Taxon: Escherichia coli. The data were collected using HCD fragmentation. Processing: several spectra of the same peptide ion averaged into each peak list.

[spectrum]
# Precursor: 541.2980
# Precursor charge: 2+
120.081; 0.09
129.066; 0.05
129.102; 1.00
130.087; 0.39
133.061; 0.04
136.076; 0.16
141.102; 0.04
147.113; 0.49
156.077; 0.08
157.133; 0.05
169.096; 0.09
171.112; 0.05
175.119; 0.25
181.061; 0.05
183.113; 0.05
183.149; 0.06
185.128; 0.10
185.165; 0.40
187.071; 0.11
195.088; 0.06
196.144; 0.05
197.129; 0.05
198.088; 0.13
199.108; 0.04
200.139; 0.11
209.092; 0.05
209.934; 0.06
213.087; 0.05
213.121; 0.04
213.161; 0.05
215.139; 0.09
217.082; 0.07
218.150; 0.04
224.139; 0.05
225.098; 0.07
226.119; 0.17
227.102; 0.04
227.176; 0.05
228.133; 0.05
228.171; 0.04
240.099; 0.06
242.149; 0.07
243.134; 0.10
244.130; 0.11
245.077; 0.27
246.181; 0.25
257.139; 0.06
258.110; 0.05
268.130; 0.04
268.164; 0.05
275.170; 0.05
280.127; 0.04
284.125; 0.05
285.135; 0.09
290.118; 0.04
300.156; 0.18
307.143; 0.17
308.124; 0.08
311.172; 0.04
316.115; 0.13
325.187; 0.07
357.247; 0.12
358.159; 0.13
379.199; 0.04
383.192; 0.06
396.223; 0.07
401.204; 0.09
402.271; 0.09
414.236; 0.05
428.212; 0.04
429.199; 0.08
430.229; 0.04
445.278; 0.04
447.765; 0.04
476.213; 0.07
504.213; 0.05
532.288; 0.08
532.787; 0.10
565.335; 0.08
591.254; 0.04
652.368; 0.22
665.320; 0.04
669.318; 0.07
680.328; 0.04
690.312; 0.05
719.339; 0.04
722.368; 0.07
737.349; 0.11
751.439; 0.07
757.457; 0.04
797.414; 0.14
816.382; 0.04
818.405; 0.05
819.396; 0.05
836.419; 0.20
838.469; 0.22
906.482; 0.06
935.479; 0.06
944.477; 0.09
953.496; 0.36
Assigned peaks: [(147.113, "y1"), (246.181, "y2"), (402.271, "y4"), (565.335, "y5"), (652.368, "y6"), (751.439, "y7"), (838.469, "y8"), (953.496, "y9"), (244.130, "b2"), (430.229, "b4"), (680.328, "b6"), (737.349, "b7"), (836.419, "b8"), (935.479, "b9"), (129.102, "y1-H2O"), (130.087, "y1-NH3"), (228.171, "y2-H2O"), (226.119, "b2-H2O"), (227.102, "b2-NH3"), (719.339, "b7-H2O"), (818.405, "b8-H2O"), (819.396, "b8-NH3"), (532.288, "precursor-H2O++"), (532.787, "precursor-NH3++"), (290.118, "internal SYG-H2O"), (308.124, "internal SYG"), (136.076, "imm Y")]
Putative IDs:
1) KDSVSYGVVK (99%)
Mods: none
Molecular formula: C48H80N12O16
Intensity explained: 45%
Bond coverage: 9 of 9
Protein match: Fructose-bisphosphate aldolase class 2 (fbaA, P0AB71)
Protein positions: 276-285
Order not fixed by the main ion series: none